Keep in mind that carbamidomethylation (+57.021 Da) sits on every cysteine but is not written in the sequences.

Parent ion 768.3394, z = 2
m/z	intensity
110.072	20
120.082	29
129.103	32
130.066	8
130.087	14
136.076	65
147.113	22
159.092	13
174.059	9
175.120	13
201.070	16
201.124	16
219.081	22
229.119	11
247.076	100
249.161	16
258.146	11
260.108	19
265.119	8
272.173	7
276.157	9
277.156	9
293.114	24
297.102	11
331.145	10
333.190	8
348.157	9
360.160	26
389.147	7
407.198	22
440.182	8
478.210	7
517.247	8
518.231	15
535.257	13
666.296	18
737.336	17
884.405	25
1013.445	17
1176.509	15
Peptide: MDIYEFAMQMEK
Probability correct: 99%
Mods: none
Calculated mass: 1534.6506 Da
Precursor mass error: +8.9 ppm
Intensity explained: 85%
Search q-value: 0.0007
Protein: Rubrerythrin diiron-binding domain-containing protein (KsCSTR_40180, Q1Q7Q7)
Residues: 1-12
Species: Kuenenia stuttgartiensis
Precursor neutral mass: 1534.664 Da
Fragment matches:
| m/z | ion |
|---|---|
| 247.076 | b2 |
| 136.076 | imm(Y) |
| 129.103 | y1-H2O |
| 120.082 | imm(F) |
| 360.160 | b3 |
| 884.405 | y7 |
| 293.114 | YE internal |
| 219.081 | a2 |
| 407.198 | y3 |
| 147.113 | y1 |
| 260.108 | MQ internal |
| 666.296 | y5 |
| 737.336 | y6 |
| 1013.445 | y8 |
| 201.124 | DI-CO internal |
| 249.161 | IY-CO internal |
| 1176.509 | y9 |
| 518.231 | y4-NH3 |
| 130.087 | y1-NH3 |
| 535.257 | y4 |
| 229.119 | DI internal |
| 258.146 | y2-H2O |
| 331.145 | AMQ internal |
| 348.157 | EFA internal |
| 277.156 | IY internal |
| 276.157 | y2 |
| 265.119 | YE-CO internal |
| 517.247 | y4-H2O |
| 440.182 | YEF internal |
| 478.210 | FAMQ internal |
| 389.147 | QME internal |

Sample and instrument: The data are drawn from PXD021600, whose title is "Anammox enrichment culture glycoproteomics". Organisms in this study: Candidatus Kuenenia stuttgartensis and Candidatus Brocadia sapporoensis. Bead-beating lysis, TCA precipitation, reduction/alkylation, trypsin digestion, HLB desalting, optional ZIC glycopeptide enrichment or in-gel digestion; nanoLC C18 on Q Exactive Plus, DDA top10 (MS2 17K or 140K resolution). Sample conditions: material: enrichment culture biomass. Digestion enzyme: trypsin. Method used for fragmentation: HCD.